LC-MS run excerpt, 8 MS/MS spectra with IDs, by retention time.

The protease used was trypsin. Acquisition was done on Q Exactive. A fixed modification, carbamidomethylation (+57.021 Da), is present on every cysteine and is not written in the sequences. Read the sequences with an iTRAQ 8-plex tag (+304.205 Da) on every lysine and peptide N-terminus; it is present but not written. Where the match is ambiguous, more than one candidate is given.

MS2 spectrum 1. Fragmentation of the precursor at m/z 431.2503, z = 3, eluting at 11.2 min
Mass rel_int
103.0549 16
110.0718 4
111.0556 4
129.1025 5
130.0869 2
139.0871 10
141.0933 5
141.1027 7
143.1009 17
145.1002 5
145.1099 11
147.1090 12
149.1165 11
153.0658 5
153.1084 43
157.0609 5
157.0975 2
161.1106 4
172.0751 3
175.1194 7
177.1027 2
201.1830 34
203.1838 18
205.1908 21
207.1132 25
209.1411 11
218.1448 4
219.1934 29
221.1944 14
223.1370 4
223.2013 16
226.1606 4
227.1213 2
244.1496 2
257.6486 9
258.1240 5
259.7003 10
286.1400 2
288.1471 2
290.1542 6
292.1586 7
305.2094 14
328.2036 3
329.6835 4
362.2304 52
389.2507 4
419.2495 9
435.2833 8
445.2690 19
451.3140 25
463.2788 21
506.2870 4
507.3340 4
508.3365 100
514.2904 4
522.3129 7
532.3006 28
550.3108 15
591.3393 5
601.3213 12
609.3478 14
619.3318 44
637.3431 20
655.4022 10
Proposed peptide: GTSSFGK
Reliability: 90%
Mods: only the fixed ones; Formula: C43[13C]14H94N14[15N]2O17; Precursor mass error: -7.9 ppm; Bond coverage: 6 of 6; Neutral mass: 1290.729 Da
Marked peaks:
451.3140 y1
226.1606 y1(2+)
508.3365 y2
655.4022 y3
328.2036 y3(2+)
362.2304 b1
463.2788 b2
550.3108 b3
637.3431 b4
445.2690 b2-18
532.3006 b3-18
619.3318 b4-18
435.2833 a2
522.3129 a3
609.3478 a4
305.2094 tag ion

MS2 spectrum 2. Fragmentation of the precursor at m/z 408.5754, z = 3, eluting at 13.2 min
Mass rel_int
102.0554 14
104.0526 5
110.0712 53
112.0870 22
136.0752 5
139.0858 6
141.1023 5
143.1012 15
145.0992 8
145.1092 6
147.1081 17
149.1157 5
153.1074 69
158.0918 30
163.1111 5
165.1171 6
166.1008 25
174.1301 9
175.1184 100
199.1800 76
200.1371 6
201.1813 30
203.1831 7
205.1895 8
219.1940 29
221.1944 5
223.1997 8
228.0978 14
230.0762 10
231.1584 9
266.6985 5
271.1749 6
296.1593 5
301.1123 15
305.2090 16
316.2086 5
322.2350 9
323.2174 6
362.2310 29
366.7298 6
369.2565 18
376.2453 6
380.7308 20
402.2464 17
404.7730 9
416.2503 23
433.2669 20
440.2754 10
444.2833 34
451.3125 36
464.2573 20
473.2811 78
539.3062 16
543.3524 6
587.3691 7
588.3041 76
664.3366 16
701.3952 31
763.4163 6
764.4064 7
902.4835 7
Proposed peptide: RVAEAFAR
Reliability: 98%
Mods: only the fixed ones; Formula: C47[13C]7H90N17[15N]O14; Precursor mass error: -3.7 ppm; Bond coverage: 6 of 7; Neutral mass: 1222.704 Da
Marked peaks:
175.1184 y1
464.2573 y4
664.3366 y6
231.1584 b1(2+)
316.2086 b3(2+)
380.7308 b4(2+)
416.2503 b5(2+)
158.0918 y1-17
543.3524 b2-17
102.0554 E immonium
112.0870 R-17 immonium
305.2090 tag ion

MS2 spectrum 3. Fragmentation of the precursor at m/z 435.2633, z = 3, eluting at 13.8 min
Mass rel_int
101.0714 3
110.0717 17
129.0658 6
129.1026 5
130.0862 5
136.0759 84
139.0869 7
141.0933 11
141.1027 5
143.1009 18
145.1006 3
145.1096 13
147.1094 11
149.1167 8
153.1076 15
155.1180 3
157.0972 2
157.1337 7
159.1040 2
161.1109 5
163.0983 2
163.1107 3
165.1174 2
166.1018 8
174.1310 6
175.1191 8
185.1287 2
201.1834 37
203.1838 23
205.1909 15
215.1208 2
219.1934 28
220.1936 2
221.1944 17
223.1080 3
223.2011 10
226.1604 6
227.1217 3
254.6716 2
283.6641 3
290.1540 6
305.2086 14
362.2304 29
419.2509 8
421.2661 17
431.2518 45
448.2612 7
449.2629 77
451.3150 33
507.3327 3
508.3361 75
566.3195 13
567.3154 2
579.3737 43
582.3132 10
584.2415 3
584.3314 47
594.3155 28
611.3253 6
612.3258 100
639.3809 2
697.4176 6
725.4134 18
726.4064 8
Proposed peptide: GSYLAGK
Reliability: 95%
Mods: only the fixed ones; Formula: C45[13C]14H98N14[15N]2O16; Precursor mass error: -5.9 ppm; Bond coverage: 6 of 6; Neutral mass: 1302.768 Da
Marked peaks:
451.3150 y1
226.1604 y1(2+)
508.3361 y2
254.6716 y2(2+)
579.3737 y3
362.2304 b1
449.2629 b2
612.3258 b3
725.4134 b4
431.2518 b2-18
594.3155 b3-18
421.2661 a2
584.3314 a3
697.4176 a4
101.0714 internal AG-28
129.0658 internal AG
157.1337 internal LA-28
185.1287 internal LA
136.0759 Y immonium
305.2086 tag ion

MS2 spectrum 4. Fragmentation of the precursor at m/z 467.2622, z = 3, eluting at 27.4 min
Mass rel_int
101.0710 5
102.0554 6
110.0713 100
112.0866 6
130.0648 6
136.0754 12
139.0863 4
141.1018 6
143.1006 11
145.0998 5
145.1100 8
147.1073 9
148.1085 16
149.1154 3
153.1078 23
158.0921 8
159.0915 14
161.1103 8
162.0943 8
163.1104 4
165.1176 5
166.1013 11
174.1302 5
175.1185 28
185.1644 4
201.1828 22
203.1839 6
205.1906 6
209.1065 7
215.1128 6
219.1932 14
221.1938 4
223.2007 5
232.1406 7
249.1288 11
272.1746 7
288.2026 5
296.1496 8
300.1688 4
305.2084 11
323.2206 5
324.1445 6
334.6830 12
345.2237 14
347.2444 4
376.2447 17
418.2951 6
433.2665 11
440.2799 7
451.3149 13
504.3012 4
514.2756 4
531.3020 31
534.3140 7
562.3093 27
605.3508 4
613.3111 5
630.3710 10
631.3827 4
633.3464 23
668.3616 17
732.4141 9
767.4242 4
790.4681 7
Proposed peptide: AGEAVHWLGR
Reliability: 99%
Mods: only the fixed ones; Formula: C56[13C]7H98N19[15N]O16; Precursor mass error: -1.9 ppm; Bond coverage: 9 of 9; Neutral mass: 1398.765 Da
Marked peaks:
175.1185 y1
232.1406 y2
345.2237 y3
531.3020 y4
668.3616 y5
334.6830 y5(2+)
767.4242 y6
376.2447 b1
433.2665 b2
562.3093 b3
633.3464 b4
732.4141 b5
158.0921 y1-17
215.1128 y2-17
514.2756 y4-17
534.3140 a3
605.3508 a4
272.1746 internal WL-28
296.1496 internal HW-28
300.1688 internal WL
324.1445 internal HW
102.0554 E immonium
110.0713 H immonium
112.0866 R-17 immonium
159.0915 W immonium
305.2084 tag ion

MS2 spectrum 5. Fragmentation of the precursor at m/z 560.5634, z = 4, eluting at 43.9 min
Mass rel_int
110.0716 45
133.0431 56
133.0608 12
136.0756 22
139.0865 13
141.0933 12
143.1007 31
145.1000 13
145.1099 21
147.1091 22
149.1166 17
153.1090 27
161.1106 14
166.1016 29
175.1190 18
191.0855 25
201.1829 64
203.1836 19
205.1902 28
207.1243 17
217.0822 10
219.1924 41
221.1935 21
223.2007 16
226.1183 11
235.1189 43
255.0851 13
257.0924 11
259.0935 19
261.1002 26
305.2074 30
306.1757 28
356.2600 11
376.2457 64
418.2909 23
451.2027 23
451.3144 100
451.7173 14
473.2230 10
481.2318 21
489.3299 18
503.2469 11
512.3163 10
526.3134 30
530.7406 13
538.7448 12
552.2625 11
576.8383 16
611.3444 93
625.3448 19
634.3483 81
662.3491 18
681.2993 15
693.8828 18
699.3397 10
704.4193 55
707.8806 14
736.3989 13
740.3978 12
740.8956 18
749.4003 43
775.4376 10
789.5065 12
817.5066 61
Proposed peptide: ALTNLPHTDFTLCK
Reliability: 99%
Mods: only the fixed ones; Formula: C86[13C]14H163N25[15N]2O28S; Precursor mass error: -2.1 ppm; Bond coverage: 10 of 13; Neutral mass: 2238.224 Da
Marked peaks:
451.3144 y1
611.3444 y2
306.1757 y2(2+)
376.2457 b1
489.3299 b2
704.4193 b4
817.5066 b5
526.3134 b7(2+)
576.8383 b8(2+)
634.3483 b9(2+)
707.8806 b10(2+)
625.3448 b9-18(2+)
749.4003 b11-18(2+)
789.5065 a5
207.1243 internal PH-28
217.0822 internal TD
235.1189 internal PH
110.0716 H immonium
133.0431 C(cam) immonium

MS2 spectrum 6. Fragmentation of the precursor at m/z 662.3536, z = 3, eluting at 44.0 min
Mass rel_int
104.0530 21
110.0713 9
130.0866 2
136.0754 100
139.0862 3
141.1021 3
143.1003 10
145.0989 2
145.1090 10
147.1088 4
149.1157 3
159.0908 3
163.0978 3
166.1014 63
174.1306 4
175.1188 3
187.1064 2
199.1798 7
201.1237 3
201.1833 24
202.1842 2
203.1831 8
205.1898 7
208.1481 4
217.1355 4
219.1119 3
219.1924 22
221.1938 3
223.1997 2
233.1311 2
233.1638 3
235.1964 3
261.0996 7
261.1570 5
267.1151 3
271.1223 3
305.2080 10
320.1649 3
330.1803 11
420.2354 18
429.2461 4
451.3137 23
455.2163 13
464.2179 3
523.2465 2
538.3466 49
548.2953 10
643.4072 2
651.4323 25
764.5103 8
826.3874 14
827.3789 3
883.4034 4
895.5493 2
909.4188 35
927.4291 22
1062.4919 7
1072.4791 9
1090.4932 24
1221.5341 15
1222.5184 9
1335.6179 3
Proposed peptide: DQDYTYMILSK
Reliability: 99%
Mods: only the fixed ones; Formula: C75[13C]14H141N19[15N]2O27S; Precursor mass error: -2.4 ppm; Bond coverage: 9 of 10; Neutral mass: 1984.039 Da
Marked peaks:
451.3137 y1
538.3466 y2
651.4323 y3
764.5103 y4
895.5493 y5
420.2354 b1
548.2953 b2
826.3874 b4
927.4291 b5
1090.4932 b6
1221.5341 b7
909.4188 b5-18
1072.4791 b6-18
1062.4919 a6
201.1237 internal LS
104.0530 M immonium
136.0754 Y immonium
305.2080 tag ion

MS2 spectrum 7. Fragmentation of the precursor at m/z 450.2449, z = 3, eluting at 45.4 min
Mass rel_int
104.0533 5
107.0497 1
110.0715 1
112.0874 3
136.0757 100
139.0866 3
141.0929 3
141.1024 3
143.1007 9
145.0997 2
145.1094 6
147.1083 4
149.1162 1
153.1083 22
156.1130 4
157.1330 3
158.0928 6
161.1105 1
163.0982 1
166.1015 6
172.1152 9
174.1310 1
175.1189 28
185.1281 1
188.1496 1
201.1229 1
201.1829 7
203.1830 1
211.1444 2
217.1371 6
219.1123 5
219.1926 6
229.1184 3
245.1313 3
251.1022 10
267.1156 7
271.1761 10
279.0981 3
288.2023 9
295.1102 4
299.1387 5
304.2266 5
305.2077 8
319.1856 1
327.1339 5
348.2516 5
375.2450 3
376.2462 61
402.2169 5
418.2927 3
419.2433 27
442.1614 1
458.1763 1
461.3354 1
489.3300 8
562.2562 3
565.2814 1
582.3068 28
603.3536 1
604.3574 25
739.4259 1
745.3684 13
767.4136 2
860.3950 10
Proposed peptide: ALDYYMLR
Reliability: 99%
Mods: only the fixed ones; Formula: C55[13C]7H97N14[15N]O16S; Precursor mass error: -2.6 ppm; Bond coverage: 7 of 7; Neutral mass: 1347.713 Da
Marked peaks:
175.1189 y1
288.2023 y2
419.2433 y3
582.3068 y4
745.3684 y5
860.3950 y6
376.2462 b1
489.3300 b2
604.3574 b3
767.4136 b4
158.0928 y1-17
271.1761 y2-17
402.2169 y3-17
565.2814 y4-17
348.2516 a1
461.3354 a2
739.4259 a4
201.1229 internal LD-28
217.1371 internal ML-28
229.1184 internal LD
245.1313 internal ML
251.1022 internal DY-28
267.1156 internal YM-28
279.0981 internal DY
295.1102 internal YM
299.1387 internal YY-28
327.1339 internal YY
442.1614 internal DYY
458.1763 internal YYM
104.0533 M immonium
112.0874 R-17 immonium
136.0757 Y immonium

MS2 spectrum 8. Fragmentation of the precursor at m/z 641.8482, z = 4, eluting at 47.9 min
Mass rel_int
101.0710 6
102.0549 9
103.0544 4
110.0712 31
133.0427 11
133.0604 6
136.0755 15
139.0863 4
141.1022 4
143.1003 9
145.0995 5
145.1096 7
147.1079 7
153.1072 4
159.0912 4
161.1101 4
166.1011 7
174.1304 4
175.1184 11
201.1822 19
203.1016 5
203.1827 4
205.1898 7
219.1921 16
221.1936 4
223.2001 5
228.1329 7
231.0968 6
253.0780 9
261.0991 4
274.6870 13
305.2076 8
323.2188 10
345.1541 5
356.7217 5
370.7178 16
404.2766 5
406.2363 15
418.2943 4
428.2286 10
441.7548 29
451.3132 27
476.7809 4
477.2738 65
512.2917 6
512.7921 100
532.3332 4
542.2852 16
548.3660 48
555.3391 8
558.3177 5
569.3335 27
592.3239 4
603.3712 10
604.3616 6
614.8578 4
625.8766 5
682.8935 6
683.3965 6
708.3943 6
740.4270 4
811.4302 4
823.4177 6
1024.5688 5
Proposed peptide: VQAHAAAALINFTEDCPK
Reliability: 99%
Mods: only the fixed ones; Formula: C99[13C]14H182N30[15N]2O33S; Precursor mass error: -1.6 ppm; Bond coverage: 15 of 17; Neutral mass: 2563.364 Da
Marked peaks:
451.3132 y1
548.3660 y2
274.6870 y2(2+)
708.3943 y3
823.4177 y4
404.2766 b1
532.3332 b2
603.3712 b3
740.4270 b4
370.7178 b4(2+)
406.2363 b5(2+)
441.7548 b6(2+)
477.2738 b7(2+)
1024.5688 b8
512.7921 b8(2+)
569.3335 b9(2+)
625.8766 b10(2+)
682.8935 b11(2+)
203.1016 internal TE-28
228.1329 internal IN
231.0968 internal TE
101.0710 Q immonium
102.0549 E immonium
110.0712 H immonium
133.0427 C(cam) immonium
305.2076 tag ion
683.3965 b11(2+) M+1